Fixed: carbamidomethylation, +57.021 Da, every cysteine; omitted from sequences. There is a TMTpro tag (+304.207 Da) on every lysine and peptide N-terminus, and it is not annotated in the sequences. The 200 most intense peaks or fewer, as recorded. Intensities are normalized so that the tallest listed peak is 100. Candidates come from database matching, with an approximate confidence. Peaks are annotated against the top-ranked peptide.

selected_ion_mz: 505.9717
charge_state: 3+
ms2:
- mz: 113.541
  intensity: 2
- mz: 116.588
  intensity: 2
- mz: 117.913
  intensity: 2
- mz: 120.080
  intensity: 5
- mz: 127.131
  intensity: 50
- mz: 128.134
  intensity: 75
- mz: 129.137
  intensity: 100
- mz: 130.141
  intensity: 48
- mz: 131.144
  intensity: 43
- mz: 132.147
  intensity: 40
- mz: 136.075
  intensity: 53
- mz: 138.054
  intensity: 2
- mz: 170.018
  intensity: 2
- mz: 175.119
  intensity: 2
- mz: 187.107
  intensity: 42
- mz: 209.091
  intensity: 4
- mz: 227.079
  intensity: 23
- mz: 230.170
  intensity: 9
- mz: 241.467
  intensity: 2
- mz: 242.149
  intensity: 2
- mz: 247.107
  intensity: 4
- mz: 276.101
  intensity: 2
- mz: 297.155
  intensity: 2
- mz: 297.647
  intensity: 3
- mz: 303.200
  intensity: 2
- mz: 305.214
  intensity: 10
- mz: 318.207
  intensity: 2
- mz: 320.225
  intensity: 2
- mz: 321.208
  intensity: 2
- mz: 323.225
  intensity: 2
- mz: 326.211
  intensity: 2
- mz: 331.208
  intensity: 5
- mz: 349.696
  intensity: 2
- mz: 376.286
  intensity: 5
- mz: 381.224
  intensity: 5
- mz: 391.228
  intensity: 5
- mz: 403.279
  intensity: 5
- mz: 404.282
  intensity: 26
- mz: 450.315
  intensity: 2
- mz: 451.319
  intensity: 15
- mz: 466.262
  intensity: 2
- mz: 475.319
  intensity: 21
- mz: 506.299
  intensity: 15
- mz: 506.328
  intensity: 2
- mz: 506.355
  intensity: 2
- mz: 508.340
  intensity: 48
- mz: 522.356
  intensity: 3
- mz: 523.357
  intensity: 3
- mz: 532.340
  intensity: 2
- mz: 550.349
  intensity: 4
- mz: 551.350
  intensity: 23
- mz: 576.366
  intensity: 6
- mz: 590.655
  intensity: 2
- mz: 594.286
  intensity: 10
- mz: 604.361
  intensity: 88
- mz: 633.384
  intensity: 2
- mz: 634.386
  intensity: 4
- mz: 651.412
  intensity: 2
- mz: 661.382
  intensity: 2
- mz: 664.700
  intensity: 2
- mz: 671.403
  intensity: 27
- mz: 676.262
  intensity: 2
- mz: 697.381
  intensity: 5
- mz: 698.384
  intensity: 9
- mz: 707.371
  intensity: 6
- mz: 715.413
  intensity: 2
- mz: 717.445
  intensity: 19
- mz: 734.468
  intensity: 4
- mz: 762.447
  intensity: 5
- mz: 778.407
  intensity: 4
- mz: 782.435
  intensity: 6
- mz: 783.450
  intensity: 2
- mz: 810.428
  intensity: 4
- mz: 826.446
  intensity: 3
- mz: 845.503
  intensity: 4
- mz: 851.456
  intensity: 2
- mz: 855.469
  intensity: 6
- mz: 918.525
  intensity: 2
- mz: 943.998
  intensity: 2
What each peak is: y(1) at 451.32; y(2) at 508.34; y(3) at 671.40; b(1) at 404.28; b(2) at 475.32; b(3) at 604.36; b(4) at 717.45; b(5) at 845.50; y(4)-NH3 at 782.44; a(1) at 376.29; a(3) at 576.37; internal LQ at 242.15; imm Y at 136.08; cleaved tag at 305.21; tag reporter at 127.13; tag reporter at 128.13; tag reporter at 129.14; tag reporter at 130.14; tag reporter at 131.14; tag reporter at 132.15
ID: VAELQYGK
Estimated confidence: almost certain
Modifications: only the fixed ones; Theoretical neutral mass: 1514.8954 Da; Precursor error: -1.4 ppm; Matched intensity: 71%; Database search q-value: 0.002; Order not fixed by the main ion series: none

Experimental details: Enzyme: trypsin. The spectra were recorded on Orbitrap Exploris 480. The software merged each recognised isotope cluster into one peak at charge 1.